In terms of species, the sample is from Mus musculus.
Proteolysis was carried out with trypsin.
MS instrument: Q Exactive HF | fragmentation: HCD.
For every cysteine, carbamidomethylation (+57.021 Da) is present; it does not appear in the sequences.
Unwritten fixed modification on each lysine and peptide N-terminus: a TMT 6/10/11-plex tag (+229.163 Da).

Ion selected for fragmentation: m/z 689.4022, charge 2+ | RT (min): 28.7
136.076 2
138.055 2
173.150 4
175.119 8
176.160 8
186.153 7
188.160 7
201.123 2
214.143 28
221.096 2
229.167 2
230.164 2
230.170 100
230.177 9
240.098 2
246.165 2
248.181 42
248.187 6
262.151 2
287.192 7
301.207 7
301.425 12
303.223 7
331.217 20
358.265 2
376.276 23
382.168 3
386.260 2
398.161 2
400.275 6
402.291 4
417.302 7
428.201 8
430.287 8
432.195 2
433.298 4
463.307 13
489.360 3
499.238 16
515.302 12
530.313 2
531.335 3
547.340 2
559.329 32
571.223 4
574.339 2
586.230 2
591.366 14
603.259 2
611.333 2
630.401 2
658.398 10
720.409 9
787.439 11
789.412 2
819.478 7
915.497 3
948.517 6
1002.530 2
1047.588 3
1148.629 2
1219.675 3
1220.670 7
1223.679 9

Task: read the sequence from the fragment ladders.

Precursor m/z = 689.4022, charge = 2+, neutral mass = 1376.790 Da.

y series from the C-terminal end, starting value H2O + H+ (19.018):
y1 376.276: +357.258 = K(+229.16)
y2 463.307: +87.031 = S
y3 591.366: +128.059 = Q
y4 720.409: +129.043 = E
y5 819.478: +99.069 = V
y6 948.517: +129.039 = maybe E
y7 1047.588: +99.071 = V
What is left from the last y ion to MH+: 330.21 = T with the terminal +229.16

Stepping through the b ions from the N-terminus, beginning from a proton (1.007):
b1 331.217: +330.210 = T with the terminal +229.16
b2 430.287: +99.070 = V
b3 559.329: +129.042 = maybe E
b4 658.398: +99.069 = V
b5 787.439: +129.041 = E
b6 915.497: +128.058 = Q
b7 1002.530: +87.033 = S
From the end of the b ladder to the whole peptide (MH+, less water): 357.26 = K(+229.16)

Combined: TV(129.042 Da)VEQSK. These steps give only the mass of each gap.

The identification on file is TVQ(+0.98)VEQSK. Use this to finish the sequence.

The gap of 129.042 is Q(+0.98), calculated 129.043.
Whole peptide: calculated 1376.792 Da, measured 1376.790.

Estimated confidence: 99%
Fragment annotation: 376.276 [y1+], 463.307 [y2+], 591.366 [y3+], 720.409 [y4+], 819.478 [y5+], 948.517 [y6+], 1047.588 [y7+], 331.217 [b1+], 430.287 [b2+], 559.329 [b3+], 658.398 [b4+], 787.439 [b5+], 915.497 [b6+], 1002.530 [b7+], 358.265 [y1-H2O+], 574.339 [y3-NH3+], 303.223 [a1+], 402.291 [a2+], 531.335 [a3+], 630.401 [a4+], 230.170 [whole tag]